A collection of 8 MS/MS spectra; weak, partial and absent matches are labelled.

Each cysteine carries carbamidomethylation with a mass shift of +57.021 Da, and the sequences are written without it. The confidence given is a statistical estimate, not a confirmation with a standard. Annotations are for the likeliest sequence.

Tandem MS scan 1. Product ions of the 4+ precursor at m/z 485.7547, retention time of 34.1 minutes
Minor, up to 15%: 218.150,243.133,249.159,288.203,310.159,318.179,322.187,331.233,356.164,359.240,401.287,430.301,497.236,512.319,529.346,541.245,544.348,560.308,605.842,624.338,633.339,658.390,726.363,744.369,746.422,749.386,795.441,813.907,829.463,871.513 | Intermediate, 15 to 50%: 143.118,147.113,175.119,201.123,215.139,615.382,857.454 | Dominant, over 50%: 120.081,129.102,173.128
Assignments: 147.11: y1; 218.15: y2; 871.51: y7; 633.34: y10++; 749.39: y12++; 813.91: y13++; 201.12: b2; 129.10: y1-H2O; 560.31: y9-NH3++; 624.34: y10-H2O++; 173.13: a2; 215.14: int(IE-CO); 243.13: int(IE); 120.08: imm(F)
Sequences that fit:
1. SIIETMEQHLKQFHAK - strong
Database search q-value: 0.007 | Observed mass: 1938.990 Da

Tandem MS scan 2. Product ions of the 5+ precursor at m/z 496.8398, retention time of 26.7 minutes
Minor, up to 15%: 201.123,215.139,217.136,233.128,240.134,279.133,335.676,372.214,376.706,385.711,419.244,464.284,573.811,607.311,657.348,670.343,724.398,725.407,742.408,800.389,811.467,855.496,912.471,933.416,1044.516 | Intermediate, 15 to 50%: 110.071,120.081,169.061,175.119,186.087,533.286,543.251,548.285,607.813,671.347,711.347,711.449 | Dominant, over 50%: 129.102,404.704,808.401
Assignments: none made
Sequences that fit: no reliable match
Observed mass: 2479.163 Da

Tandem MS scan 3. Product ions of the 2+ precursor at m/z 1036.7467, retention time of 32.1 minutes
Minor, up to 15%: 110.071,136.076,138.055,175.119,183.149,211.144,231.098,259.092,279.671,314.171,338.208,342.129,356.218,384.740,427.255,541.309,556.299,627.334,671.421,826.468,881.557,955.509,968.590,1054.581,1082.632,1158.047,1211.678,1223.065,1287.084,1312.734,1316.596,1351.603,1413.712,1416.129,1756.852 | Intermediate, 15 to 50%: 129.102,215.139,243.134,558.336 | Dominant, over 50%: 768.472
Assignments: none made
Sequences that fit: no confident match
Observed mass: 2071.479 Da

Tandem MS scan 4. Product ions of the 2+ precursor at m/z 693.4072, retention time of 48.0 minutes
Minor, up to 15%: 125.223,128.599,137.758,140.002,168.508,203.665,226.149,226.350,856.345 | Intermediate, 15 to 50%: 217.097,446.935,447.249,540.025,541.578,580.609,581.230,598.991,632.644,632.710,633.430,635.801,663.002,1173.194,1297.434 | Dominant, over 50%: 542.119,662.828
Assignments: none made
Sequences that fit: no confident match
Observed mass: 1384.800 Da

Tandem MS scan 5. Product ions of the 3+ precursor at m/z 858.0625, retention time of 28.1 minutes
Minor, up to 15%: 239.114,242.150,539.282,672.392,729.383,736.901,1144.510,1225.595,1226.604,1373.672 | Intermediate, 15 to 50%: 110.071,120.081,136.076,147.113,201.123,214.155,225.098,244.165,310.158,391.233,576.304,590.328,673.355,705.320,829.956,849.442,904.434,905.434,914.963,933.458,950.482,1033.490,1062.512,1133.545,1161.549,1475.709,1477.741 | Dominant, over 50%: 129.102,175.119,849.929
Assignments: 175.12: y1; 590.33: y6; 933.46: y9; 1062.51: y10; 1133.55: y11; 242.15: b2; 214.16: a2; 110.07: imm(H)
Sequences that fit:
1. LQQHQSMPGTMAEAEDLDGGTLSR - strong
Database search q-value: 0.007 | Observed mass: 2571.166 Da

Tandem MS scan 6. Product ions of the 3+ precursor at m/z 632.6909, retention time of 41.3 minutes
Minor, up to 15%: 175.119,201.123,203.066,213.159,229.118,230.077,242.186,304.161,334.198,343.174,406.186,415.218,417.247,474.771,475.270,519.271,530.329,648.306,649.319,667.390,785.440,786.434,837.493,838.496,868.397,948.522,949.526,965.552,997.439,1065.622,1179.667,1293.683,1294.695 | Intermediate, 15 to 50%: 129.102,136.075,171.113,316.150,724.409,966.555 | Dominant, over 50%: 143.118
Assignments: none made
Sequences that fit: unidentified
Observed mass: 1895.051 Da

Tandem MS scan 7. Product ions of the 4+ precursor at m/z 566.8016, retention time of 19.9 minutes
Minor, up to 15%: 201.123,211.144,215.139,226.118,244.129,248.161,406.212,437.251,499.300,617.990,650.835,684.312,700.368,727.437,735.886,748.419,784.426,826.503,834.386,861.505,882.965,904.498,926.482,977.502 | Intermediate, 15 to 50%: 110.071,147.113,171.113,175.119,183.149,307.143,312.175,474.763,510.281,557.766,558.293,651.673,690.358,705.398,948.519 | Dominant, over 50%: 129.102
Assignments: 147.11: y1; 248.16: y2; 748.42: y7; 861.51: y8; 882.97: y16++; 926.48: y17++; 617.99: y17+++; 651.67: y18+++; 129.10: y1-H2O; 171.11: a2; 110.07: imm(H)
Sequences that fit:
1. TPLTSADEHVHSKLEGSKVTK - strong
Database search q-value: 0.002 | Observed mass: 2263.177 Da

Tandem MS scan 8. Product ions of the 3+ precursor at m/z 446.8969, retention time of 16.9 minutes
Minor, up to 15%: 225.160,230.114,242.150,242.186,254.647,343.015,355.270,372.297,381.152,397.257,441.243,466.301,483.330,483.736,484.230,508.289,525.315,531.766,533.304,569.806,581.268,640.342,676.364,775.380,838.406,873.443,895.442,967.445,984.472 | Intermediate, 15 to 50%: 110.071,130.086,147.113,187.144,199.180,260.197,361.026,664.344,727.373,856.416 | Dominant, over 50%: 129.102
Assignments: 147.11: y1; 260.20: y2; 187.14: y3++; 533.30: y4; 129.10: y1-H2O; 130.09: y1-NH3; 242.19: y2-H2O; 355.27: y3-H2O
Sequences that fit:
1. KEGKM(+15.99)SECLLK - moderate
Observed mass: 1337.669 Da

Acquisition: The analysed material came from Homo sapiens. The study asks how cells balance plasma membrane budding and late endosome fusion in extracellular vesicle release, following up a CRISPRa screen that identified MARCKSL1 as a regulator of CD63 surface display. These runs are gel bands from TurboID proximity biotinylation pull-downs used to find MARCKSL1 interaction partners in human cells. TurboID streptavidin pull-down gel bands; reduction, alkylation, in-gel trypsin digestion. Proteins were proteolysed with trypsin. MS/MS fragmentation: HCD.